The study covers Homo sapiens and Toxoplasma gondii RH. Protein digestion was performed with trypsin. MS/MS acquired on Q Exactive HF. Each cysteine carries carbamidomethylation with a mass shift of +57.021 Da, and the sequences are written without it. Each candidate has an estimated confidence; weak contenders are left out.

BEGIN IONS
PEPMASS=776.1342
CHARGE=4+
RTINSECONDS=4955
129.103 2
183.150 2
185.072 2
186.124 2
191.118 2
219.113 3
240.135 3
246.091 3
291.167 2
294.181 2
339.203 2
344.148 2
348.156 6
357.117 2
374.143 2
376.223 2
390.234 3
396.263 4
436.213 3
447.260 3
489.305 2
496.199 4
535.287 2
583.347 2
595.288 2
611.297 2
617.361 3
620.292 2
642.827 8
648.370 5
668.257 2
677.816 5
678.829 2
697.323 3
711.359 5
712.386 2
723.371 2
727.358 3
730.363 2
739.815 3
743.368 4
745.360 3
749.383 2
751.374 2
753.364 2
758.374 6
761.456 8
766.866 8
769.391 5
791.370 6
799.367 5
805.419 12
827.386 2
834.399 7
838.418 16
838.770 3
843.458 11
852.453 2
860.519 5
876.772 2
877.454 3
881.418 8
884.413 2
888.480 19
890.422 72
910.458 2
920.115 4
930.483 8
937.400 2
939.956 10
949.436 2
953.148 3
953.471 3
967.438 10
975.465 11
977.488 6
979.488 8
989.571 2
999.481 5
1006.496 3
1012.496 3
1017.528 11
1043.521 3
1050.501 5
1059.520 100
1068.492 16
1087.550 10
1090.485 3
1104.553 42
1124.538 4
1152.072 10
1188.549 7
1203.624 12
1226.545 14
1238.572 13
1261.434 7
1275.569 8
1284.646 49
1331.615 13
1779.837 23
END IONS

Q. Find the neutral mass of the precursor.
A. 3100.508 Da, obtained as 4 × (m/z − 1.00728).

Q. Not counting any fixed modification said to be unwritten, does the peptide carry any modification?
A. Modifications to report: none.

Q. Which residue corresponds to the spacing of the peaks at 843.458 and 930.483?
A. Observed 87.025, residue mass 87.032, matched to serine (S).

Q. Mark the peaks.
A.
y(4)	376.223
y(5)	447.260
y(7)	617.361
y(9)	843.458
y(10)	930.483
y(11)	1059.520
y(13)	1284.646
y(13)^2	642.827
y(14)^2	711.359
y(15)^2	791.370
y(17)	1779.837
y(17)^2	890.422
y(18)^2	939.956
y(19)^2	975.465
y(22)^3	749.383
y(23)^2	1152.072
y(25)^3	838.418
y(26)^3	876.772
b(3)	246.091
b(8)	799.367
y(1)-H2O	129.103
y(17)-H2O^2	881.418
y(21)-H2O^2	1050.501
b(10)-NH3	967.438
b(19)-NH3^2	949.436
internal GK	186.124
internal PAA	240.135
internal PAAV	339.203
internal VED	344.148
internal PIGK	396.263
internal PTCH	496.199

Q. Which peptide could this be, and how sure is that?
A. GGMVEDPIGKPAAVPTCHPQESPEGIAAGTK (confidence 99%)

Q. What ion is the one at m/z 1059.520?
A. The peak at m/z 1059.520 belongs to y(11), i.e. the last 11 residues (ESPEGIAAGTK), charge 1+.

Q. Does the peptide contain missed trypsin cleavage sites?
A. Missed sites: 0.

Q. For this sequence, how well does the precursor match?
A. Against the calculated m/z of 776.1312, the error is +3.8 ppm.

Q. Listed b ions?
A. b3 and b8.